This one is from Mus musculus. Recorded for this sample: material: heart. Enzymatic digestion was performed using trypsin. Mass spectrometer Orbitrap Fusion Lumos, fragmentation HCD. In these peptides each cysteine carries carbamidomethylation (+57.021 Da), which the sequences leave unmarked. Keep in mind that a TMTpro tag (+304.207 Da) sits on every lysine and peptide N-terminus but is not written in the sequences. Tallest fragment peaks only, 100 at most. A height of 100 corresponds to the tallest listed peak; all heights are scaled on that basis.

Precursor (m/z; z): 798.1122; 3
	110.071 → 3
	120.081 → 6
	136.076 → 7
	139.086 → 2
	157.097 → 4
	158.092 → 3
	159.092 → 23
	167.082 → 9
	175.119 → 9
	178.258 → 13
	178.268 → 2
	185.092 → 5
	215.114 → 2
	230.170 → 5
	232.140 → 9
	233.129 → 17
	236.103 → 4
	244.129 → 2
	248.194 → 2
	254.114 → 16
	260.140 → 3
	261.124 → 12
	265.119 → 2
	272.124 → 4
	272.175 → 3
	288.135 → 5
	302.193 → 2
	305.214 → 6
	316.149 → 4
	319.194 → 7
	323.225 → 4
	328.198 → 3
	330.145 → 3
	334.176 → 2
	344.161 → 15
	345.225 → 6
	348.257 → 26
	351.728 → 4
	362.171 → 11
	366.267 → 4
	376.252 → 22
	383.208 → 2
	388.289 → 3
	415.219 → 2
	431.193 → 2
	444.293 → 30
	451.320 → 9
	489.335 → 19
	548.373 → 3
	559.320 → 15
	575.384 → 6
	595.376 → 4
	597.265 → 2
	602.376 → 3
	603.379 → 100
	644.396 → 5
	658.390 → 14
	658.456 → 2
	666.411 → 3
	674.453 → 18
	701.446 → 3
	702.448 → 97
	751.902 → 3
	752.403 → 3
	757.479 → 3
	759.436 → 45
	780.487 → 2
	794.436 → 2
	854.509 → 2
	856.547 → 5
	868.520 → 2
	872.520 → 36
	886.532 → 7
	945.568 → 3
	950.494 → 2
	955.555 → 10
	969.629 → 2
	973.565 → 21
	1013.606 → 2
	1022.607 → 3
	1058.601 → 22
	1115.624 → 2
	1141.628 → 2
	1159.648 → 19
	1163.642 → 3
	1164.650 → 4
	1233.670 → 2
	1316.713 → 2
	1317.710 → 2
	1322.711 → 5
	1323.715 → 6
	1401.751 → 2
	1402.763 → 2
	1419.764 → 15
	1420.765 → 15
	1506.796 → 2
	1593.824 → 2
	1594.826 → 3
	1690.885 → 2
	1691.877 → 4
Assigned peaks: [(175.119, "y1"), (232.140, "y2"), (345.225, "y3"), (444.293, "y4"), (559.320, "y5"), (658.390, "y6"), (759.436, "y7"), (872.520, "y8"), (1058.601, "y9"), (1159.648, "y10"), (1322.711, "y11"), (1419.764, "y12"), (1506.796, "y13"), (1593.824, "y14"), (1690.885, "y15"), (376.252, "b1"), (489.335, "b2"), (603.379, "b3"), (702.448, "b4"), (886.532, "b6"), (973.565, "b7"), (1233.670, "b9"), (158.092, "y1-17"), (215.114, "y2-17"), (328.198, "y3-17"), (854.509, "y8-18"), (1141.628, "y10-18"), (1401.751, "y12-18"), (868.520, "b6-18"), (955.555, "b7-18"), (1316.713, "b10-18"), (1317.710, "b10-17"), (348.257, "a1"), (575.384, "a3"), (674.453, "a4"), (945.568, "a7"), (157.097, "internal PS-28"), (167.082, "internal PS-18"), (185.092, "internal PS"), (233.129, "internal PY-28"), (254.114, "internal PSS-18"), (260.140, "internal TW-28"), (261.124, "internal PY"), (265.119, "internal YT"), (272.124, "internal PSS"), (288.135, "internal TW"), (316.149, "internal TVD"), (344.161, "internal PYT-18"), (362.171, "internal PYT"), (415.219, "internal TVDV"), (136.076, "Imm-Y"), (159.092, "Imm-W"), (305.214, "whole tag"), (1323.715, "y11 iso1"), (1402.763, "y12-18 iso1"), (1420.765, "y12 iso1"), (1594.826, "y14 iso1"), (1691.877, "y15 iso1")]
Best candidate: ALNVPSSPYTWLTVDVLGR (0.99)
Modifications: only the fixed ones | Theoretical neutral mass: 2391.3123 Da | Mass error: +1.0 ppm | Matched intensity: 84% | Bond coverage: 18 of 18 | Organism: Mus musculus | Precursor neutral mass: 2391.315 Da